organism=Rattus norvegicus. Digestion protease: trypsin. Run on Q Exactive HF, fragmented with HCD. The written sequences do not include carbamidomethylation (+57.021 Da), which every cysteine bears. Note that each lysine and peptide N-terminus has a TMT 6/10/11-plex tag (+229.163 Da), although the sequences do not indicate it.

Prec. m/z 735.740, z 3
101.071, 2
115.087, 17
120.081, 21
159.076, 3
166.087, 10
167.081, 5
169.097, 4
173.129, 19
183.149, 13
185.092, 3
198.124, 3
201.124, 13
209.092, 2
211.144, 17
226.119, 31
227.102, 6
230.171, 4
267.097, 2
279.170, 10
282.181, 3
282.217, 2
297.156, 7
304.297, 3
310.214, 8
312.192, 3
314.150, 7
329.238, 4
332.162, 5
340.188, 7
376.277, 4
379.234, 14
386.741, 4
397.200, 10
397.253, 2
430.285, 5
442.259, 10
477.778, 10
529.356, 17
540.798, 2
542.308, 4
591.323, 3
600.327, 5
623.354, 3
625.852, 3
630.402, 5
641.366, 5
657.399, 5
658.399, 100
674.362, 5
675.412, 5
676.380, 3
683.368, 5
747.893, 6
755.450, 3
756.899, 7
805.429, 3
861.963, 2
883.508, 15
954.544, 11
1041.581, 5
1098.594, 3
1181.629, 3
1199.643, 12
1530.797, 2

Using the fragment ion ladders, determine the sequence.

Precursor at m/z 735.740 and 3+, hence neutral mass 2204.198 Da.

Here is the y series, read from the C-terminus and starting from water plus a proton (19.018):
y1 166.087: +147.069 = F
y2 279.170: +113.083 = L/I
y ion 675.412: +396.242 = residues not identified by this step
Remainder from the last y ion to MH+: 1529.79 = residues not identified by this step

b series, read from the N-terminus, starting from a proton (1.007):
b1 329.238: +328.231 = V with the terminal +229.16
b2 430.285: +101.047 = T
b3 529.356: +99.071 = V
b4 658.399: +129.043 = E
b5 755.450: +97.051 = P
b6 883.508: +128.058 = Q
b7 954.544: +71.036 = A
b8 1041.581: +87.037 = S
b9 1098.594: +57.013 = G
b10 1199.643: +101.049 = T
b ion 1530.797: +331.154 = residues not identified by this step

Result: VTVEPQASGT[gap 331.154][gap 396.242]LF, incomplete where a mass is shown. I and L are not distinguished.

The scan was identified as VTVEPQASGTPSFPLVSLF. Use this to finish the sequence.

- PSF: calculated 331.153, observed 331.154
- PLVS: calculated 396.237, observed 396.242
Calculated mass 2204.193 Da; observed 2204.198 Da.

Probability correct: 0.99
Annotated peaks:
y(1)	166.09
y(2)	279.17
y(6)	675.41
b(1)	329.24
b(2)	430.29
b(3)	529.36
b(4)	658.40
b(5)	755.45
b(6)	883.51
b(7)	954.54
b(8)	1041.58
b(9)	1098.59
b(10)	1199.64
b(13)	1530.80
y(6)-H2O	657.40
b(10)-H2O	1181.63
a(4)	630.40
internal AS	159.08
internal PS-H2O	167.08
internal TV-CO	173.13
internal PL-CO	183.15
internal PS	185.09
internal PQ-CO	198.12
internal TV	201.12
internal EP-H2O	209.09
internal PL	211.14
internal PQ	226.12
internal EP	227.10
internal PQA	297.16
internal PLV	310.21
internal PSF-H2O	314.15
internal PSF	332.16
internal PSFPLV	641.37
Q immonium	101.07
F immonium	120.08
whole tag	230.17